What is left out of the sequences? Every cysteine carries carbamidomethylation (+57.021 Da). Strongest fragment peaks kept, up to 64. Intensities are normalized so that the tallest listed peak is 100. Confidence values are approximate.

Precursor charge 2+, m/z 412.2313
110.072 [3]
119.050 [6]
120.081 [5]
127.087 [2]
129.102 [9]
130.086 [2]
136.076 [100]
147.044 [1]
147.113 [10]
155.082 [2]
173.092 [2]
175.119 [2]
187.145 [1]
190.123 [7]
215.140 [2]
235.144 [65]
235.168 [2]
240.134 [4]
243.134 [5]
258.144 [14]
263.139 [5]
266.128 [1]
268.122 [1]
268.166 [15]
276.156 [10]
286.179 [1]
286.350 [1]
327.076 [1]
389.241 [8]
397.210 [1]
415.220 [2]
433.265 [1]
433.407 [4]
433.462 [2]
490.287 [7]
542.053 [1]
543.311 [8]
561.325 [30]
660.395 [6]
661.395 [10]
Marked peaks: 147.113 [y1], 276.156 [y2], 389.241 [y3], 490.287 [y4], 561.325 [y5], 660.395 [y6], 263.139 [b2], 129.102 [y1-H2O], 130.086 [y1-NH3], 258.144 [y2-H2O], 543.311 [y5-H2O], 235.144 [a2], 155.082 [AT-H2O internal], 173.092 [AT internal], 187.145 [TL-CO internal], 215.140 [TL internal], 243.134 [LE internal], 268.166 [ATL-H2O internal], 286.179 [ATL internal], 415.220 [ATLE internal], 136.076 [Y immonium]
Proposed sequence: YVATLEK (confidence 99%)
Modified residues: none
Mass error: -0.8 ppm
Cleavages seen: 6 of 6
Protein: Thyroid receptor-interacting protein 6 (TRIP6, Q15654)
Position in protein: 332-338
Neutral mass: 822.448 Da

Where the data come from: The sample analysed here came from Homo sapiens. Fragmentation mode: HCD.